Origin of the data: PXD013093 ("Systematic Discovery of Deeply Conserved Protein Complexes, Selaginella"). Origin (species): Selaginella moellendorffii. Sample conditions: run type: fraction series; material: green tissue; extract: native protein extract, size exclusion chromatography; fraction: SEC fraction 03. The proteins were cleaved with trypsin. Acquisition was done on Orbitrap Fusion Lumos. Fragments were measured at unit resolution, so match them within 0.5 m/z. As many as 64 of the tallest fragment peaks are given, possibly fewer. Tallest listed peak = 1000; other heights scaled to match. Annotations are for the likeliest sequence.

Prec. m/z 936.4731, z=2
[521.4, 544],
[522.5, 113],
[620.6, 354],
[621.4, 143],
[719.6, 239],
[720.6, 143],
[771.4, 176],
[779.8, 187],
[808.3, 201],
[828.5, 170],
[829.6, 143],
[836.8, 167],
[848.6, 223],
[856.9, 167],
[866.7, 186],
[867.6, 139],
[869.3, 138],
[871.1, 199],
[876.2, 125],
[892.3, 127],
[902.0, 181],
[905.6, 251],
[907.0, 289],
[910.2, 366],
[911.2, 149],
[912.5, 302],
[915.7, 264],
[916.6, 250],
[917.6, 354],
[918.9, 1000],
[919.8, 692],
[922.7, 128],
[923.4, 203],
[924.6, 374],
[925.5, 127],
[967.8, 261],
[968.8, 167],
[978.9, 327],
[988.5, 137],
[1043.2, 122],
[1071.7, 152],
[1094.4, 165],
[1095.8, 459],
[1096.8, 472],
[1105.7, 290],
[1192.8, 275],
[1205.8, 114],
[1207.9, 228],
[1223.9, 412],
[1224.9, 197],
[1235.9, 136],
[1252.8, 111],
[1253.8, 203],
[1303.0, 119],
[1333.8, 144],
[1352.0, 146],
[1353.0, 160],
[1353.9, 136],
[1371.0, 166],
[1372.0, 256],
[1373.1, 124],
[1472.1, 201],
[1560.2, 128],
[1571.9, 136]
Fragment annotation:
y5	521.4
y6 +V	620.6
y7 +V	719.6
y8 +F	866.7
y9 +T	967.8
y10 +Q	1095.8
y11 +Q	1223.9
y12 +F	1371.0
y15^2 +LST	836.8
b8	905.6
b11 +TFV	1252.8
y8-18	848.6
y11-18	1205.8
b12-18	1333.8
y5 13C	522.5
y6 13C	621.4
y7 13C	720.6
y9 13C	968.8
y11 13C	1224.9
ID: EALSTFQQTFVVSDATK
Match probability: 0.99
PTMs: none | Formula: C83H130N20O29 | Share of listed intensity explained: 30% | Cleavages seen: 9 of 16